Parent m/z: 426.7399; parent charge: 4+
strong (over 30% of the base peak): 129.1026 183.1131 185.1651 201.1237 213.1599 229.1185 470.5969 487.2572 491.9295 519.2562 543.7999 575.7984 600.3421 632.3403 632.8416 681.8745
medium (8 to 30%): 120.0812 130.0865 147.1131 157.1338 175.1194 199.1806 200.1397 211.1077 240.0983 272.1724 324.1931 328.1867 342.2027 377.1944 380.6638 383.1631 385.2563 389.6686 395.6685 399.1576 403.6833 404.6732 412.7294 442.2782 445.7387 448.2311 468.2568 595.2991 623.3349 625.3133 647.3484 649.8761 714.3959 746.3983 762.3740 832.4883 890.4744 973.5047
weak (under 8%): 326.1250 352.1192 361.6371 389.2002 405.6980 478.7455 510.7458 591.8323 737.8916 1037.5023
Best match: IVEVLLM(ox)KDRETNK
Est. probability: 0.99
PTMs: oxidation on M7
Theoretical neutral mass: 1702.9288 Da
Error: +1.0 ppm
Bonds covered: 9 of 13
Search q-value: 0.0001
Stretches of unproven order: I1-V2, R10-N13
Labelled peaks:
129.1026  y1-H2O
130.0865  y1-NH3
147.1131  y1
185.1651  a2
213.1599  b2
324.1931  b3-H2O
328.1867  int VEV
342.2027  b3
445.7387  y7^2
487.2572  y8-CH4SO^2
510.7458  y8-NH3^2
519.2562  y8^2
543.7999  y9-CH4SO^2
575.7984  y9^2
600.3421  y10-CH4SO^2
623.3349  y10-H2O^2
632.3403  y10^2
632.8416  y10^2 M+1
647.3484  y5
649.8761  y11-CH4SO^2
681.8745  y11^2
714.3959  y12-CH4SO^2
746.3983  y12^2
762.3740  y6
890.4744  y7
973.5047  y8-CH4SO
1037.5023  y8

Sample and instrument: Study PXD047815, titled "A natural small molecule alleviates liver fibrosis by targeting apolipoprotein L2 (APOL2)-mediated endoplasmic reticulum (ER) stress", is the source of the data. Sample source (organism): Homo sapiens. The sample: strain: LX-2; material: cell lysate; treatment: TGF-β1. Digested with trypsin. Spectra were acquired by HCD fragmentation; the instrument was Q Exactive.